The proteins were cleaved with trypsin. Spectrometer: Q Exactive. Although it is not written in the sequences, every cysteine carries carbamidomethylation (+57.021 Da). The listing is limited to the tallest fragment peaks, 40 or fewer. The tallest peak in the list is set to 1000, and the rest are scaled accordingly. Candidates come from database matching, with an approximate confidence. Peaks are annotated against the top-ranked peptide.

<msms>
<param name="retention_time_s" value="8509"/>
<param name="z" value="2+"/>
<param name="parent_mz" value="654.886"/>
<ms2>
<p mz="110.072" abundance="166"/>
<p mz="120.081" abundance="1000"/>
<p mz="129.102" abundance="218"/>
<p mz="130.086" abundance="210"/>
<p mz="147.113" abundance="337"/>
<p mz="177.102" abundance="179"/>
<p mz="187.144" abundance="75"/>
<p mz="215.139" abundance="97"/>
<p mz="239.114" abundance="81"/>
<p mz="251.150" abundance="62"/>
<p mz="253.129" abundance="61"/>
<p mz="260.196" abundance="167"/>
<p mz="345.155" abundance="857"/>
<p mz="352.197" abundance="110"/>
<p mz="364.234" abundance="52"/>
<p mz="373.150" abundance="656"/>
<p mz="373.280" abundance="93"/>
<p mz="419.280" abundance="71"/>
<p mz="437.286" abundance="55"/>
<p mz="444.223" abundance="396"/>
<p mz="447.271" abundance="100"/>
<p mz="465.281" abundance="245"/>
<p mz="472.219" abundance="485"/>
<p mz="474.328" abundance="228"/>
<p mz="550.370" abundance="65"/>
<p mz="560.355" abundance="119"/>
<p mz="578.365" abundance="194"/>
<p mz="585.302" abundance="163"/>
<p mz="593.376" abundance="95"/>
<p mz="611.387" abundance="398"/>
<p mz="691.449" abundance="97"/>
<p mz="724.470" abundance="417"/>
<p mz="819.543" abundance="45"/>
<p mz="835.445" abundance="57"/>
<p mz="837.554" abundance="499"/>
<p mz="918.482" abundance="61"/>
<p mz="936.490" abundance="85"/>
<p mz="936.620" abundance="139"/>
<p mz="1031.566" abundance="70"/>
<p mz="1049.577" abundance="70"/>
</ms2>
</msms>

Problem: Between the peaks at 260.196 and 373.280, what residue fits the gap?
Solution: A gap of 113.084 fits leucine or isoleucine (L/I), residue mass 113.084.

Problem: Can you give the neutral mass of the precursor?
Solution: 1307.757 Da, the result of (m/z minus 1.00728) times 2.

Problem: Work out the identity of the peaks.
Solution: 147.113 -> y1 +K, 260.196 -> y2 +L, 373.280 -> y3 +L, 474.328 -> y4 +T, 611.387 -> y5 +H, 724.470 -> y6 +L, 837.554 -> y7 +L, 419.280 -> y7++, 936.620 -> y8 +V, 373.150 -> b4, 472.219 -> b5 +V, 585.302 -> b6 +L, 835.445 -> b8 +LH, 936.490 -> b9 +T, 1049.577 -> b10 +L, 129.102 -> y1-H2O, 130.086 -> y1-NH3, 593.376 -> y5-H2O, 819.543 -> y7-H2O, 918.482 -> b9-H2O, 1031.566 -> b10-H2O, 345.155 -> a4, 444.223 -> a5, 187.144 -> int. TL-CO, 215.139 -> int. TL, 239.114 -> int. HT, 251.150 -> int. LH, 352.197 -> int. LHT, 364.234 -> int. LLH, 465.281 -> int. LLHT, 110.072 -> Imm-H, 120.081 -> Imm-F

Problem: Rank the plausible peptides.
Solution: [Gln->pyro-Glu]-QGGFVLLHTLLK 99%

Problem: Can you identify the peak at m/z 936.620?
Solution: The ion at m/z 936.620 is y8, corresponding to the last 8 residues (VLLHTLLK), charge 1+.

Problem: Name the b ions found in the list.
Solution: b4, b5, b6, b8, b9 and b10.